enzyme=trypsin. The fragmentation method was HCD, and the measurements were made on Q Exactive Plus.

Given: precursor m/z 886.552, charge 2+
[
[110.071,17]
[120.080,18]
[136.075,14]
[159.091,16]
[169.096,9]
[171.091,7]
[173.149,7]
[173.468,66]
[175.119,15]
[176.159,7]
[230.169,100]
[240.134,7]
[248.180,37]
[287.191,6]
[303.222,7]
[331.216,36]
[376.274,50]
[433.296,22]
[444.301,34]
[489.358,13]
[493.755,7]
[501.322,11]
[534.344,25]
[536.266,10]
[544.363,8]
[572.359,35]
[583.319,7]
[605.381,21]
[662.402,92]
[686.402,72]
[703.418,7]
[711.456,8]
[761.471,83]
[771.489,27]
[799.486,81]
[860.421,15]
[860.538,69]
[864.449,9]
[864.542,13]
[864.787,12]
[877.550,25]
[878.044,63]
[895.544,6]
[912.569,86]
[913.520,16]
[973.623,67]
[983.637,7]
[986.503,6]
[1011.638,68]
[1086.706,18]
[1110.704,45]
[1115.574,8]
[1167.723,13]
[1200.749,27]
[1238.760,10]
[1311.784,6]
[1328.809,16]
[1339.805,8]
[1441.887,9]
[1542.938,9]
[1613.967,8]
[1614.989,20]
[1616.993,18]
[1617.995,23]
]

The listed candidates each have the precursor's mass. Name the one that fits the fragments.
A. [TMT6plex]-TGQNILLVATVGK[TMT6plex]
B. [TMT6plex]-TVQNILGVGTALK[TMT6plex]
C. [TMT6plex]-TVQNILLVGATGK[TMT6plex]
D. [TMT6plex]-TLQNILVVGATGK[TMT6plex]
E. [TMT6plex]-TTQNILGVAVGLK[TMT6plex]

Candidate D, [TMT6plex]-TLQNILVVGATGK[TMT6plex]. Matches among the b and y ions: 5 for A, 4 for B, 13 for C, 23 for D and 4 for E.

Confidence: 99%
Annotation: 376.274: y1, 433.296: y2, 534.344: y3, 605.381: y4, 662.402: y5, 761.471: y6, 860.538: y7, 973.623: y8, 1086.706: y9, 1200.749: y10, 1328.809: y11, 1441.887: y12, 331.216: b1, 444.301: b2, 572.359: b3, 686.402: b4, 799.486: b5, 912.569: b6, 1011.638: b7, 1110.704: b8, 1167.723: b9, 1238.760: b10, 1339.805: b11, 1311.784: y11-NH3, 895.544: b6-NH3, 303.222: a1, 544.363: a3, 771.489: a5, 983.637: a7, 877.550: precursor-H2O^2, 878.044: precursor-NH3^2, 230.169: tag ion